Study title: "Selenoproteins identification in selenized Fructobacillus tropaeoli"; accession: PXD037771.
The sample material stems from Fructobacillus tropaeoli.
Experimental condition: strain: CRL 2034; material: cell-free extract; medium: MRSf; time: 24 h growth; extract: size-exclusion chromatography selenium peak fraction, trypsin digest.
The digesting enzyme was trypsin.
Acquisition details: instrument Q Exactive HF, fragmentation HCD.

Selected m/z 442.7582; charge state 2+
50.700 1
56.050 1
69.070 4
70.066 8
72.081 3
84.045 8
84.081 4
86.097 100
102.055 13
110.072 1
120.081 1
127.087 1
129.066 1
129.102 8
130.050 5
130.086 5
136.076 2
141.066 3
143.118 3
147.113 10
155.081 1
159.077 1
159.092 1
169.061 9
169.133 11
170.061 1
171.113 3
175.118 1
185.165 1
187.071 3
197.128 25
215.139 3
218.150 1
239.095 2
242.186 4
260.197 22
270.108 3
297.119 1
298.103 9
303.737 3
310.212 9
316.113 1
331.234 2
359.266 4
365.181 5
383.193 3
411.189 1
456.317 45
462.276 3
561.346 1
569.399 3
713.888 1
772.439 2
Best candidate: EGEIPVLK
Estimated confidence: almost certain
Modifications: none
Calculated mass: 883.5015 Da
Precursor error: +0.4 ppm
Intensity explained: 83%
Precursor neutral mass: 883.502 Da
Peak assignments: 70.066 Imm-P, 72.081 Imm-V, 84.045 Imm-E-H2O, 84.081 Imm-K-NH3, 86.097 Imm-L/I, 102.055 a1, 129.102 y1-H2O, 130.086 y1-NH3, 147.113 y1, 159.077 a2, 169.061 b2-H2O, 169.133 int PV-CO, 187.071 b2, 197.128 int PV, 242.186 y2-H2O, 260.197 y2, 298.103 b3-H2O, 310.212 int IPV, 316.113 b3, 359.266 y3, 411.189 b4-H2O, 456.317 y4, 569.399 y5